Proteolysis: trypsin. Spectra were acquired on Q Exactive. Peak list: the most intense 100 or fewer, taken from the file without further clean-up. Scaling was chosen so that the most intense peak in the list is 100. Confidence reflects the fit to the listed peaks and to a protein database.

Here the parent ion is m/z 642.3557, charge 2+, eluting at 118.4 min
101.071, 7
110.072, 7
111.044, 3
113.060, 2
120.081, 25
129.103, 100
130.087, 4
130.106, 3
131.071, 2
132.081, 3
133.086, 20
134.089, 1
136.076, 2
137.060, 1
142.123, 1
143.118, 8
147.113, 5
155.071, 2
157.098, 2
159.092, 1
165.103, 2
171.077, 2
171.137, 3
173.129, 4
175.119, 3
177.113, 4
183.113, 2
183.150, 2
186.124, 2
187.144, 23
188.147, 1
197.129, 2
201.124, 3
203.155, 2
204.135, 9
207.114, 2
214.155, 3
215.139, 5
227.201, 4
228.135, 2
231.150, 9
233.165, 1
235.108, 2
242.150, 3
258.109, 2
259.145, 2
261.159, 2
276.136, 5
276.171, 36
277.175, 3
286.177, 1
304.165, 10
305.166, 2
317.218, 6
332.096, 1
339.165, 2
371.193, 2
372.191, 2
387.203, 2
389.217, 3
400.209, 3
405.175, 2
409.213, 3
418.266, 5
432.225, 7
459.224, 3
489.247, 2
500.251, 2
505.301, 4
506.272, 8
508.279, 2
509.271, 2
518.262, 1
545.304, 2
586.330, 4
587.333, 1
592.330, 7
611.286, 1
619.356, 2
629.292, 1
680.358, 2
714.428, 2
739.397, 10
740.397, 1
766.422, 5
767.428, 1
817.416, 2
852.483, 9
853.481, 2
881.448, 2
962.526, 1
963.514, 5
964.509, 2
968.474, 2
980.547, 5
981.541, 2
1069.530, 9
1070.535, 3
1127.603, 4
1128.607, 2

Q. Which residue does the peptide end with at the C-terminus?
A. Lysine, written K.

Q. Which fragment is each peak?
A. 147.113 = y1 +K; 204.135 = y2 +G; 317.218 = y3 +L; 418.266 = y4 +T; 505.301 = y5 +S; 592.330 = y6 +S; 739.397 = y7 +F; 852.483 = y8 +L; 980.547 = y9 +Q; 1127.603 = y10 +F; 157.098 = b1 +(cam)-V; 304.165 = b2 +F; 432.225 = b3 +Q; 545.304 = b4 +L; 130.087 = y1-NH3; 186.124 = y2-H2O; 962.526 = y9-H2O; 963.514 = y9-NH3; 129.103 = a1; 276.171 = a2; 187.144 = internal TL-CO; 197.129 = internal TL-H2O; 207.114 = internal FS-CO; 214.155 = internal QL-CO; 215.139 = internal TL; 233.165 = internal LF-CO; 235.108 = internal FS; 242.150 = internal QL; 261.159 = internal LF; 276.136 = internal FQ; 389.217 = internal FQL; 101.071 = imm(Q); 120.081 = imm(F); 130.106 = a1 iso1; 188.147 = internal TL-CO iso1; 277.175 = a2 iso1; 305.166 = b2 iso1; 740.397 = y7 iso1; 853.481 = y8 iso1; 964.509 = y9-NH3 iso1; 1128.607 = y10 iso1

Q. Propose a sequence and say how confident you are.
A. (cam)-VFQLFSSTLGK
Match probability: 85%
Next best: n/a

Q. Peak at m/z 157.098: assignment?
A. The peak at m/z 157.098 comes from b1, that is, the first residue (V), charge 1+.

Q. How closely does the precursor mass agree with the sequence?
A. With a calculated m/z of 642.3533, the error comes to +3.7 ppm.